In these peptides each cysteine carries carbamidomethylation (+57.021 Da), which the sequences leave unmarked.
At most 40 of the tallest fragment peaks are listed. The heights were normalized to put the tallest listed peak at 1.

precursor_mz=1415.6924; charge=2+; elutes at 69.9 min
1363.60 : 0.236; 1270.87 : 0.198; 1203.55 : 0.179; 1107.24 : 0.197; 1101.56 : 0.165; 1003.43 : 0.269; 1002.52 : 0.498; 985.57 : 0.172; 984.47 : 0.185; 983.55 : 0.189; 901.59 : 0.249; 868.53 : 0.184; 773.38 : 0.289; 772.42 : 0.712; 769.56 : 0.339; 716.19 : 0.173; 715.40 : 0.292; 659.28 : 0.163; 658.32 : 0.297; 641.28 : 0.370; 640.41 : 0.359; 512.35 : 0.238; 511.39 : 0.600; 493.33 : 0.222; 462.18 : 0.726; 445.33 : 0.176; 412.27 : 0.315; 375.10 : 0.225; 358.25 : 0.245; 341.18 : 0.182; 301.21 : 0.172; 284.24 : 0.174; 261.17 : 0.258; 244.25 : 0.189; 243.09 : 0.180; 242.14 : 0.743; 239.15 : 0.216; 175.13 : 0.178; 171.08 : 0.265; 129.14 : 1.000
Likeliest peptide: VALKVEEVDGDDVVCTVTEGGPVSNNK
Probability correct: 0.99
Mods: only the fixed ones; Monoisotopic mass: 2829.3702 Da; Bonds covered: 17 of 26; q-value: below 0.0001; Protein: Pyruvate kinase (pyk, I7GAS3); Position in protein: 129-155; Protein's organism: Mycolicibacterium smegmatis; Neutral mass: 2829.370 Da
Annotated peaks: y1-H2O 129.14 | b2 171.08 | y2 261.17 | b3 284.24 | y3-NH3 358.25 | y3 375.10 | b4 412.27 | y4 462.18 | b5-H2O 493.33 | b5 511.39 | b5 iso1 512.35 | b6 640.41 | y6 658.32 | y6 iso1 659.28 | y7 715.40 | b7 769.56 | y8 772.42 | y8 iso1 773.38 | b8 868.53 | y9 901.59 | b9 983.55 | y10 1002.52 | y10 iso1 1003.43 | y11 1101.56

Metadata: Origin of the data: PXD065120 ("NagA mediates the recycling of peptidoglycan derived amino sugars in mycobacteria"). Species: Mycolicibacterium smegmatis. Experimental condition: material: whole cells; medium: Middlebrook 7H9; time: mid-exponential phase (OD600 0.8); genotype: nagA deletion mutant. Digestion: trypsin. The experiment used Orbitrap Fusion as its mass spectrometer. Expect fragment mass errors of up to 0.5 m/z.